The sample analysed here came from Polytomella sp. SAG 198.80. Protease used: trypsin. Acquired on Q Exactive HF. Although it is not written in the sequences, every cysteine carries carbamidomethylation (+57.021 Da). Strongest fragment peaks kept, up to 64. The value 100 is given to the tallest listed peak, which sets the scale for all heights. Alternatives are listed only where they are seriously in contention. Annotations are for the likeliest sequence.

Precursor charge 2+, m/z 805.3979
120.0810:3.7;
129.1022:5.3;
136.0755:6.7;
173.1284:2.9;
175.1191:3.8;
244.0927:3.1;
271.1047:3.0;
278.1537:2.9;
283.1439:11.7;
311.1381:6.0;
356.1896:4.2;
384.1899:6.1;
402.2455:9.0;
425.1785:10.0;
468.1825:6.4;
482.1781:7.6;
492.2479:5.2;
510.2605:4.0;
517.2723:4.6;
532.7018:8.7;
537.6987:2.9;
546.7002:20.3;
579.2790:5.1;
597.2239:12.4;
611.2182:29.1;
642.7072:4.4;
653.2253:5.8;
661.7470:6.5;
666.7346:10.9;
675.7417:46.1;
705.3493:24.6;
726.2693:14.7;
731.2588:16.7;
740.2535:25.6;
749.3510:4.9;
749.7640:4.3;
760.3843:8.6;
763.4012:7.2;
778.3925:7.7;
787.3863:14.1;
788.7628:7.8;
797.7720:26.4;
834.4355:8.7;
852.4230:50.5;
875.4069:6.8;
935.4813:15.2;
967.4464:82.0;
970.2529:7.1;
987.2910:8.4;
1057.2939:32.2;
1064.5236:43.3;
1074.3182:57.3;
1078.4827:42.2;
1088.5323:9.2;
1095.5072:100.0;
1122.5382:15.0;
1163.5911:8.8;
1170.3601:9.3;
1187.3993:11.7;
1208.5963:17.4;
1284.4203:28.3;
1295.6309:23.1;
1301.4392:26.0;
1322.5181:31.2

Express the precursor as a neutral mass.
M = (m/z − 1.00728) × 2 = 1608.781 Da.

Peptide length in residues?
A total of 15 residues.

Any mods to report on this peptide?
No modification to report.

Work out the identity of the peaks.
m/z 120.0810: imm. F
m/z 173.1284: a(2)
m/z 175.1191: y(1)
m/z 384.1899: b(5)-H2O
m/z 402.2455: y(3)
m/z 517.2723: y(4)
m/z 705.3493: y(6)
m/z 852.4230: y(7)
m/z 967.4464: y(8)
m/z 1078.4827: y(9)-NH3
m/z 1095.5072: y(9)
m/z 1208.5963: y(10)
m/z 1295.6309: y(11)

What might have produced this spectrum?
LSGGSIQDFSTDVQR
Confidence: 0.99
Other candidates: none found

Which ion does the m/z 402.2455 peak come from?
The ion y(3) gives the peak at m/z 402.2455; it corresponds to the last 3 residues (VQR), charge 1+.

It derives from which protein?
SET domain-containing protein (PPAR00522_LOCUS16340, A0A7S0YJP3, Polytomella parva), residues 191 to 205.

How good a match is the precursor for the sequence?
Calculated m/z 805.3945 implies an error of +4.3 ppm.

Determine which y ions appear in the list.
y1, y3, y4, y6, y7, y8, y9, y10 and y11.